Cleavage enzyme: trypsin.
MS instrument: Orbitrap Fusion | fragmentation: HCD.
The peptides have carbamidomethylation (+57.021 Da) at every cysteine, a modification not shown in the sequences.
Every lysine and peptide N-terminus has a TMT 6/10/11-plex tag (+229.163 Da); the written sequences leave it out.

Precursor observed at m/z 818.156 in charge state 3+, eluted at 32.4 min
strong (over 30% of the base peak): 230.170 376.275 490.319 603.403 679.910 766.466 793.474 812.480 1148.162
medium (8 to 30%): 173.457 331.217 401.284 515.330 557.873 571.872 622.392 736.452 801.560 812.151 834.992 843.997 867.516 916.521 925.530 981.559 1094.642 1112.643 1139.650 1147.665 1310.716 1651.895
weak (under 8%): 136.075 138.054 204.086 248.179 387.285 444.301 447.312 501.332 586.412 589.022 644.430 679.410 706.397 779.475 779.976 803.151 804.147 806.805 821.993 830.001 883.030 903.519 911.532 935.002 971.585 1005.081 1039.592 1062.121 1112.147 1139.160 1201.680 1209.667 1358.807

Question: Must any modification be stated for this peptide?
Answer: No modification to report.

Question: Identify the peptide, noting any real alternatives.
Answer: TIKPMLTDLNTYLNK
P(correct): 0.99

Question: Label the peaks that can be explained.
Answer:
136.075: imm. Y
230.170: whole tag
331.217: b1
376.275: y1
401.284: b3^2
444.301: b2
490.319: y2
515.330: b5^2
571.872: b6^2
603.403: y3
622.392: b7^2
679.910: b8^2
736.452: b9^2
766.466: y4
793.474: b10^2
801.560: b3
812.151: prec-H2O^3
812.480: prec-NH3^3
834.992: b11-H2O^2
843.997: b11^2
867.516: y5
916.521: b12-H2O^2
925.530: b12^2
981.559: y6
1005.081: y13^2
1094.642: y7
1209.667: y8
1310.716: y9
1358.807: b8
1651.895: y12

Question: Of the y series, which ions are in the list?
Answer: y1, y2, y3, y4, y5, y6, y7, y8, y9, y12 and y13.

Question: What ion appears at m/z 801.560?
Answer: m/z 801.560, ion b3, the first 3 residues (TIK), charge 1+.

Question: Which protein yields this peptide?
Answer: PRKCA-binding protein (PICK1, Q9NRD5), residues 227 to 241.

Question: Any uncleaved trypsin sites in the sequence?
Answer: No site was missed.